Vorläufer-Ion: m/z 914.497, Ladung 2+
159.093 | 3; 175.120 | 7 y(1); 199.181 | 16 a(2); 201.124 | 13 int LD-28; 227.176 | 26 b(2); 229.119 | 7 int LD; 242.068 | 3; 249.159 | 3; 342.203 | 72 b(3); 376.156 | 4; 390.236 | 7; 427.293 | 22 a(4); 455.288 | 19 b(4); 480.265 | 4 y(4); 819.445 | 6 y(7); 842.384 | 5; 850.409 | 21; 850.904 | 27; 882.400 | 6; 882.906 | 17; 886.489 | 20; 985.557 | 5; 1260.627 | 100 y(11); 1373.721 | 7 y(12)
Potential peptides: {"LLDIIPENTPLEASFR": "highly likely"}
Modified residues: none | Molecular formula: C83H134N20O26 | Monoisotopic mass: 1826.9778 Da | Matched intensity: 71% | Precursor neutral mass: 1826.979 Da | Residues whose order the peaks leave open: P6-T9, P10-E12, A13-F15

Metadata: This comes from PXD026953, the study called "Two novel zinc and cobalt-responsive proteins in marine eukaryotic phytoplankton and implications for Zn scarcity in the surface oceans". Sample details: organism: Thalassiosira pseudonana; strain: CCMP1335; material: whole cells; treatment: cobalt added (no zinc); time: log phase; medium: EDTA-buffered trace metal seawater medium. Proteolysis was carried out with trypsin. Note that the instrument was Q Exactive.